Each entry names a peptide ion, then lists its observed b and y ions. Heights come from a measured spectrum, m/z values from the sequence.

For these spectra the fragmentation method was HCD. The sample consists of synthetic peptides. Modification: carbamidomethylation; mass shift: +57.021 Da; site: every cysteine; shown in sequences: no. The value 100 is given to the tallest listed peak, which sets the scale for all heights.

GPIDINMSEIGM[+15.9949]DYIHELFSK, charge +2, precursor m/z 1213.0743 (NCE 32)
147.1128[11%] [y1+]
155.0815[38%] [b2+]
234.1448[22%] [y2+]
268.1656[19%] [b3+]
381.2133[28%] [y3+]
383.1925[100%] [b4+]
494.2973[29%] [y4+]
496.2766[25%] [b5+]
610.3195[7%] [b6+]
623.3399[23%] [y5+]
741.3600[18%] [b7+]
760.3988[56%] [y6+]
873.4828[16%] [y7+]
957.4346[16%] [b9+]
1036.5463[22%] [y8+]
1070.5187[12%] [b10+]
1151.5731[11%] [y9+]
1355.6300[41%] [y11+]
1468.7141[17%] [y12+]
1597.7567[10%] [y13+]
1684.7887[25%] [y14+]
1815.8292[10%] [y15+]
1929.8721[11%] [y16+]

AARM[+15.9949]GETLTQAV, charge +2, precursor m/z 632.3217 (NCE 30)
118.0863[15%] [y1+]
189.1234[31%] [y2+]
317.1819[16%] [y3+]
367.1685[14%] [b7++]
418.2296[11%] [y4+]
423.7105[18%] [b8++]
474.2344[29%] [b9++]
538.2637[30%] [b10++]
573.7822[49%] [b11++]
632.3614[100%] [y6+]
733.3298[23%] [b7+]
818.4254[10%] [y8+]
846.4138[62%] [b8+]
947.4615[41%] [b9+]
1075.5200[22%] [b10+]
1146.5571[4%] [b11+]

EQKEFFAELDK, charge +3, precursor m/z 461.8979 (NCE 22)
147.1128[5%] [y1+]
252.6368[2%] [y4++]
262.1397[8%] [y2+]
288.1554[15%] [y5++]
361.6896[15%] [y6++]
375.2238[22%] [y3+]
435.2238[2%] [y7++]
440.7136[1%] [b7++]
504.2664[47%] [y4+]
515.2460[3%] [b4+]
563.7926[10%] [y9++]
575.3035[100%] [y5+]
627.8219[1%] [y10++]
662.3144[4%] [b5+]
722.3719[21%] [y6+]
809.3828[2%] [b6+]
869.4404[2%] [y7+]

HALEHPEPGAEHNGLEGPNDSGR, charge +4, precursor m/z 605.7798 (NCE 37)
175.1190[16%] [y1+]
209.1033[41%] [b2+]
226.1186[12%] [b4++]
232.1404[4%] [y2+]
294.6481[27%] [b5++]
319.1725[71%] [y3+]
322.1874[16%] [b3+]
323.1512[14%] [y6++]
343.1745[8%] [b6++]
351.6619[4%] [y7++]
407.6957[49%] [b7++]
416.1832[2%] [y8++]
434.1994[15%] [y4+]
435.8705[14%] [b12+++]
451.2299[64%] [b4+]
456.2221[2%] [b8++]
473.8849[15%] [b13+++]
484.7329[5%] [b9++]
492.8920[21%] [b14+++]
520.2514[13%] [b10++]
530.5867[2%] [b15+++]
536.2450[2%] [y16+++]
548.2423[14%] [y5+]
584.7727[28%] [b11++]
588.2889[81%] [b5+]
626.7869[8%] [y12++]
645.2951[32%] [y6+]
653.3022[5%] [b12++]
691.3082[2%] [y13++]
702.3165[100%] [y7+]
738.8344[4%] [b14++]
755.3375[5%] [y15++]
803.8638[38%] [y16++]
814.3842[22%] [b7+]
831.3591[55%] [y8+]
859.8977[6%] [b16++]
916.9116[2%] [y18++]
944.4432[15%] [y9+]
985.4410[2%] [y19++]
1001.4647[37%] [y10+]
1039.4956[2%] [b10+]
1115.5076[23%] [y11+]
1168.5382[6%] [b11+]
1252.5665[7%] [y12+]
1381.6091[2%] [y13+]

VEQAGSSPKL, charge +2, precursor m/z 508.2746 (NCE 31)
132.1019[25%] [y1+]
229.1183[100%] [b2+]
357.1768[25%] [b3+]
357.2496[72%] [y3+]
444.2816[31%] [y4+]
588.3351[78%] [y6+]
659.3723[69%] [y7+]
787.4308[100%] [y8+]
916.4734[62%] [y9+]

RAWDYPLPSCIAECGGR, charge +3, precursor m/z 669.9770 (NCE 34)
175.1190[17%] [y1+]
289.1619[6%] [y3+]
346.6612[4%] [b5++]
395.1876[5%] [b6++]
449.1925[19%] [y4+]
529.2518[63%] [b4+]
553.7395[17%] [y10++]
578.2351[21%] [y5+]
649.2722[61%] [y6+]
692.3151[100%] [b5+]
762.3563[27%] [y7+]
789.3679[3%] [b6+]
902.4519[53%] [b7+]
922.3870[20%] [y8+]
1009.4190[26%] [y9+]
1106.4717[58%] [y10+]
1219.5558[3%] [y11+]
1246.5674[3%] [b10+]

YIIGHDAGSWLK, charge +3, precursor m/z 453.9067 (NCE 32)
147.1128[64%] [y1+]
260.1969[23%] [y2+]
277.1547[17%] [b2+]
446.2762[10%] [y3+]
457.2299[100%] [y8++]
485.7407[94%] [y9++]
542.2827[66%] [y10++]
590.3297[17%] [y5+]
598.8248[14%] [y11++]
661.3668[36%] [y6+]
699.3461[1%] [b6+]
776.3937[67%] [y7+]
913.4526[8%] [y8+]
914.4366[4%] [b9+]
970.4741[31%] [y9+]
1083.5582[2%] [y10+]

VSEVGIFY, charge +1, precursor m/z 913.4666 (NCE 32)
187.1077[19%] [b2+]
316.1503[100%] [b3+]
329.1496[80%] [y2+]
472.2402[54%] [b5+]
585.3243[19%] [b6+]

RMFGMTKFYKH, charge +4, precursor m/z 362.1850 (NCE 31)
156.0768[100%] [y1+]
284.1717[9%] [y2+]
288.1489[90%] [b2+]
361.7029[8%] [y5++]
412.2267[19%] [y6++]
435.2173[16%] [b3+]
447.2350[9%] [y3+]
477.7469[5%] [y7++]
492.2387[28%] [b4+]
506.2577[11%] [y8++]
594.3035[21%] [y4+]
722.3984[6%] [y5+]
823.4461[5%] [y6+]

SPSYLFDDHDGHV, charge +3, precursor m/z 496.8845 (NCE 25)
118.0863[7%] [y1+]
185.0921[53%] [b2+]
255.1452[2%] [y2+]
272.1241[8%] [b3+]
282.6299[8%] [y5++]
312.1666[3%] [y3+]
340.1433[22%] [y6++]
397.6568[3%] [y7++]
427.1936[7%] [y4+]
435.1874[5%] [b4+]
471.1910[36%] [y8++]
527.7331[58%] [y9++]
548.2715[5%] [b5+]
564.2525[5%] [y5+]
609.2647[29%] [y10++]
652.7808[100%] [y11++]
679.2794[5%] [y6+]
686.2836[5%] [b12++]
701.3071[12%] [y12++]
794.3064[12%] [y7+]
810.3668[2%] [b7+]
941.3748[17%] [y8+]
1054.4589[7%] [y9+]

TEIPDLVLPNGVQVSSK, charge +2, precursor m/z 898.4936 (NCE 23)
231.0975[14%] [b2+]
321.1768[5%] [y3+]
344.1816[10%] [b3+]
420.2453[1%] [y4+]
548.3038[2%] [y5+]
556.2613[2%] [b5+]
669.3454[10%] [b6+]
726.9065[100%] [y14++]
768.4138[22%] [b7+]
783.4485[19%] [y15++]
881.4979[19%] [b8+]
915.4894[51%] [y9+]
1028.5735[33%] [y10+]
1127.6418[14%] [y11+]
1240.7260[2%] [y12+]
1248.6835[1%] [b12+]
1355.7529[2%] [y13+]
1452.8057[16%] [y14+]
1475.8104[1%] [b14+]